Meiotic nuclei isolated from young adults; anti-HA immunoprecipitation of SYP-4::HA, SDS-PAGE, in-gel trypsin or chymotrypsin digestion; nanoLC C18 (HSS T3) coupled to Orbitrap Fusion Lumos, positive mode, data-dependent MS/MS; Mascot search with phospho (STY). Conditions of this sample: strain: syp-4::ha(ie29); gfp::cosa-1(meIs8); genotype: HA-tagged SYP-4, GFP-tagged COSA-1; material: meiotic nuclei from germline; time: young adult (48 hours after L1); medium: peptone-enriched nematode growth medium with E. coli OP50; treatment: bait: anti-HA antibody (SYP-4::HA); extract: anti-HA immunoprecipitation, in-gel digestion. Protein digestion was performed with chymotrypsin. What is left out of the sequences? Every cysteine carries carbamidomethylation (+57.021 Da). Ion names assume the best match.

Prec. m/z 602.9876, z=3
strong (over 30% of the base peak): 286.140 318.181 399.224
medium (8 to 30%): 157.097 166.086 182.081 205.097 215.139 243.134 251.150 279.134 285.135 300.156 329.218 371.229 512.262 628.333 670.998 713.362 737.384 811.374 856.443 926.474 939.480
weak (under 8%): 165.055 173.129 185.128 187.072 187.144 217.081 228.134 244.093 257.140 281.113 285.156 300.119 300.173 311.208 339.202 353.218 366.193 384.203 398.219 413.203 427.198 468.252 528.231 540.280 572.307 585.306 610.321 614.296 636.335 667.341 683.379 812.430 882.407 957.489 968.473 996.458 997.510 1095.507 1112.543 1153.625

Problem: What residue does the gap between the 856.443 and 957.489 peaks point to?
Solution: Difference 101.046, in line with threonine (T) (residue mass 101.048).

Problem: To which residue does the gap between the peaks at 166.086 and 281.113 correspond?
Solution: Gap: 115.027 | Match: aspartate (D) | Residue mass: 115.027

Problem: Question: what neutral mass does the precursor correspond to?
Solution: 1805.941 Da, where the mass equals 3 times (m/z − 1.00728).

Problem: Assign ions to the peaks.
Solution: 166.086 -> y(1); 281.113 -> y(2); 311.208 -> b(3)-H2O; 329.218 -> b(3); 610.321 -> b(6)-H2O; 628.333 -> b(6); 636.335 -> y(5); 737.384 -> y(6); 812.430 -> b(15)-H2O(2+); 856.443 -> b(8); 939.480 -> b(9)-H2O; 957.489 -> b(9)

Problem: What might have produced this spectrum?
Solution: KVTPDSIDTITKVQDF
Match confidence: 99%
Not ruled out: none

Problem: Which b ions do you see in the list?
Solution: b3, b6, b8 and b9.

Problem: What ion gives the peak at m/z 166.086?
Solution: The peak at m/z 166.086 belongs to y(1), i.e. the last residue (F), charge 1+.

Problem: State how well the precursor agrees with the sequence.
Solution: Using the theoretical m/z of 602.9876, one obtains an error of -0.1 ppm.

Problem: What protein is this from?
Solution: phytanoyl-CoA dioxygenase (phyh-1, O62514), residues 89 to 104.